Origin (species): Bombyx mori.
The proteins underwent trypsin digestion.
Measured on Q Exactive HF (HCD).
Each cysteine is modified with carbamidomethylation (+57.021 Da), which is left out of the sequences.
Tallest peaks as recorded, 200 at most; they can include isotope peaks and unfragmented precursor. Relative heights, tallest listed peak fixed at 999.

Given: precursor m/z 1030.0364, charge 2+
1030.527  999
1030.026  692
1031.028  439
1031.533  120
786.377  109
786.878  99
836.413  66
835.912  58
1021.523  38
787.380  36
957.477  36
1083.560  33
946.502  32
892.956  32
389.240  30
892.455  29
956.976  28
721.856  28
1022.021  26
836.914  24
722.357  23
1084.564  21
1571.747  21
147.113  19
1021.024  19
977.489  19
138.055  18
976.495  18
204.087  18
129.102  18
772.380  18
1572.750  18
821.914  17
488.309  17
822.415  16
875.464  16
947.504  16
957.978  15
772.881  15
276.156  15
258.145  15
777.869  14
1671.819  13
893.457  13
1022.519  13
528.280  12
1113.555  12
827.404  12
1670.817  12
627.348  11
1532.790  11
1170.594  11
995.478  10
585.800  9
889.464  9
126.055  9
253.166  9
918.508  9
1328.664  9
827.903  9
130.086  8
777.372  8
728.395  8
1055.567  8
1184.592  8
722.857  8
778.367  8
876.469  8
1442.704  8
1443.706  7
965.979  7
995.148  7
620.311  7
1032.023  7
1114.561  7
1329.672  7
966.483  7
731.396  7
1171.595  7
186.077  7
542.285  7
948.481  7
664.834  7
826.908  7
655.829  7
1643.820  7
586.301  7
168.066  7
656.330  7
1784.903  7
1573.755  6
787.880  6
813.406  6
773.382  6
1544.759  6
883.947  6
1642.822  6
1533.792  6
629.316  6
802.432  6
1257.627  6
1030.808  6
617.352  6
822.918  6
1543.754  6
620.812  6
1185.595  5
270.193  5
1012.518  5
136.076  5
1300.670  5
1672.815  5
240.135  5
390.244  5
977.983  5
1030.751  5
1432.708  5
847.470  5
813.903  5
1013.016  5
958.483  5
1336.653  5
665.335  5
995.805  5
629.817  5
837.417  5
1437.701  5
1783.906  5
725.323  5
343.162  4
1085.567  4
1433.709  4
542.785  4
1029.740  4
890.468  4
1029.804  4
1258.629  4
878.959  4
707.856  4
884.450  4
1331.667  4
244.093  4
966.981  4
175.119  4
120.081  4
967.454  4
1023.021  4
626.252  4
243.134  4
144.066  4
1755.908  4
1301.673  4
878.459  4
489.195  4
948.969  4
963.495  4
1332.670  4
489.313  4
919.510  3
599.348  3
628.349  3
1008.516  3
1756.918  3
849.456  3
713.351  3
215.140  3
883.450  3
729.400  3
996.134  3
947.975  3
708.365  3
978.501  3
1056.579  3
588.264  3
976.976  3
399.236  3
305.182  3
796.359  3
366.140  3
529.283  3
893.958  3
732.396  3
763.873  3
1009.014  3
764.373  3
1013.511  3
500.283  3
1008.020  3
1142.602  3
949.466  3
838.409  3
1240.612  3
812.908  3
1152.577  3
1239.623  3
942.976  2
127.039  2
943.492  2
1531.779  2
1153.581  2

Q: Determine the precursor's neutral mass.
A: 2058.058 Da, obtained as 2 × (m/z − 1.00728).

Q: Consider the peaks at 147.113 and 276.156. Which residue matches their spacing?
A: The residue mass of glutamate (E) is 129.043, which matches the gap of 129.043.

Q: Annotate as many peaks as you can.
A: imm. F = 120.081, y1-H2O = 129.102, y1-NH3 = 130.086, y1 = 147.113, internal LE-CO = 215.140, internal LE = 243.134, internal NE = 244.093, b2-NH3 = 253.166, y2-H2O = 258.145, b2 = 270.193, y2 = 276.156, internal NEV = 343.162, y3 = 389.240, y3 iso1 = 390.244, b3 = 399.236, y4 = 488.309, y4 iso1 = 489.313, a4 = 500.283, b4 = 528.280, b4 iso1 = 529.283, b9²⁺ = 542.285, b9²⁺ iso1 = 542.785, b10²⁺ = 585.800, b10²⁺ iso1 = 586.301, a5 = 599.348, y5 = 617.352, b11-H2O²⁺ = 620.311, b11-H2O²⁺ iso1 = 620.812, b5 = 627.348, b5 iso1 = 628.349, b11²⁺ = 629.316, b11²⁺ iso1 = 629.817, b12-H2O²⁺ = 655.829, b12-H2O²⁺ iso1 = 656.330, b12²⁺ = 664.834, b12²⁺ iso1 = 665.335, y13-H2O²⁺ = 707.856, b13²⁺ = 721.856, b13²⁺ iso1 = 722.357, b13²⁺ iso2 = 722.857, b6 = 728.395, b6 iso1 = 729.400, y6 = 731.396, y6 iso1 = 732.396, b14-H2O²⁺ = 777.372, b14-NH3²⁺ = 777.869, b14-NH3²⁺ iso1 = 778.367, b14²⁺ = 786.377, b14²⁺ iso1 = 786.878, b14²⁺ iso2 = 787.380, b14²⁺ iso3 = 787.880, y7 = 802.432, y15-H2O²⁺ = 821.914, y15-H2O²⁺ iso1 = 822.415, y15-H2O²⁺ iso2 = 822.918, b15-H2O²⁺ = 826.908, b15-NH3²⁺ = 827.404, b15-NH3²⁺ iso1 = 827.903, b15²⁺ = 835.912, b15²⁺ iso1 = 836.413, b15²⁺ iso2 = 836.914, b15²⁺ iso3 = 837.417, a7 = 847.470, b7 = 875.464, b7 iso1 = 876.469, b16-H2O²⁺ = 883.450, b16-NH3²⁺ = 883.947, b16-NH3²⁺ iso1 = 884.450, y8 = 889.464, y8 iso1 = 890.468, b16²⁺ = 892.455, b16²⁺ iso1 = 892.956, b16²⁺ iso2 = 893.457, b16²⁺ iso3 = 893.958, a8 = 918.508, a8 iso1 = 919.510, b8 = 946.502, b8 iso1 = 947.504, b17-H2O²⁺ = 947.975, b17-H2O²⁺ iso1 = 948.481, b17²⁺ = 956.976, b17²⁺ iso1 = 957.477, b17²⁺ iso2 = 957.978, b17²⁺ iso3 = 958.483, y9 = 976.495, prec-H2O²⁺ = 1021.024, prec-NH3²⁺ = 1021.523, prec-NH3²⁺ iso1 = 1022.021, prec-NH3²⁺ iso2 = 1022.519, prec-NH3²⁺ iso3 = 1023.021, prec²⁺ = 1030.026, prec²⁺ iso1 = 1030.527, prec²⁺ iso2 = 1031.028, prec²⁺ iso3 = 1031.533, a9 = 1055.567, a9 iso1 = 1056.579, b9 = 1083.560, b9 iso1 = 1084.564, b9 iso2 = 1085.567, y10 = 1113.555, y10 iso1 = 1114.561, a10 = 1142.602, b10-H2O = 1152.577, b10-H2O iso1 = 1153.581, b10 = 1170.594, b10 iso1 = 1171.595, y11 = 1184.592, y11 iso1 = 1185.595, b11-H2O = 1239.623, b11 = 1257.627, b11 iso1 = 1258.629, a12 = 1300.670, a12 iso1 = 1301.673, b12 = 1328.664, b12 iso1 = 1329.672, y12 = 1331.667, y12 iso1 = 1332.670, y13 = 1432.708, y13 iso1 = 1433.709, b13 = 1442.704, b13 iso1 = 1443.706, y14 = 1531.779, a14 = 1543.754, a14 iso1 = 1544.759, b14 = 1571.747, b14 iso1 = 1572.750, b14 iso2 = 1573.755, y15-H2O = 1642.822, y15-H2O iso1 = 1643.820, b15 = 1670.817, b15 iso1 = 1671.819, b15 iso2 = 1672.815, a16 = 1755.908, a16 iso1 = 1756.918, b16 = 1783.906, b16 iso1 = 1784.903

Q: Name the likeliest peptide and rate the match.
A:
#1 LREEVTFAHSSANEVLEK (prob. 99%)
Probable second peptide in the scan: GAAGGFYTGSGTAGGPGGAYVGTK [z=2] - y3 = 305.182, b8 = 725.323, y11 = 963.495, y16 = 1336.653, y17 = 1437.701